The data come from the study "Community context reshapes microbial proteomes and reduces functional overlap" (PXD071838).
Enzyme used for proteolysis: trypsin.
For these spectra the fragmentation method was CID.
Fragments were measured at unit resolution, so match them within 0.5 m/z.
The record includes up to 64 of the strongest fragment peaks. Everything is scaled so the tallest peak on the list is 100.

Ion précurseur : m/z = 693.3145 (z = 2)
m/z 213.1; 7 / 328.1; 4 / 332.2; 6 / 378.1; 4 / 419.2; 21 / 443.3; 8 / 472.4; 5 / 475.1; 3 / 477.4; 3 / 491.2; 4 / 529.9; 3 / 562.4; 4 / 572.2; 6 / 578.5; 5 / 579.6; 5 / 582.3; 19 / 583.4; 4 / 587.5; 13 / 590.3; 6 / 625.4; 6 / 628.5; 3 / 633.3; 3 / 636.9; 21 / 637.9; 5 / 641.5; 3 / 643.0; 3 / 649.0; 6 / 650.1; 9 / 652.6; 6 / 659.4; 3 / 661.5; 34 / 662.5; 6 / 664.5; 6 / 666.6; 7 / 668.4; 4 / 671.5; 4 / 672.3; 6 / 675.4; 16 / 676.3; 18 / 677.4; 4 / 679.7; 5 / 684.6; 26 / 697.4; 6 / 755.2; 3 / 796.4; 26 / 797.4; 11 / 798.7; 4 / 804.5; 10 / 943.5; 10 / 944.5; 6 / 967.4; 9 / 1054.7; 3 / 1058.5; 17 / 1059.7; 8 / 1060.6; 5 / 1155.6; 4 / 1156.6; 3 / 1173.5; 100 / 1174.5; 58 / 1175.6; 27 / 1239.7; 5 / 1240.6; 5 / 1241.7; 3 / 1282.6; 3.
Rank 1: IVDDM[Oxidation]VDYSGQK (99%)
PTMs: oxidation on M5 | Theoretical neutral mass: 1384.6180 Da | Intensity explained: 62% | Organism: Butyrivibrio fibrisolvens | Precursor neutral mass: 1384.614 Da | Stretches of unproven order: G10-K12
Fragment annotation: 332.2 [y3] | 419.2 [y4] | 582.3 [y5] | 697.4 [y6] | 796.4 [y7] | 943.5 [y8] | 472.4 [y8^2] | 1058.5 [y9] | 529.9 [y9^2] | 1173.5 [y10] | 587.5 [y10^2] | 636.9 [y11^2] | 213.1 [b2] | 328.1 [b3] | 443.3 [b4] | 590.3 [b5] | 804.5 [b7] | 967.4 [b8] | 572.2 [b5-H2O] | 671.5 [b6-H2O] | 562.4 [a5] | 684.6 [parent-H2O^2] | 583.4 [y5 13C] | 797.4 [y7 13C] | 944.5 [y8 13C] | 1174.5 [y10 13C]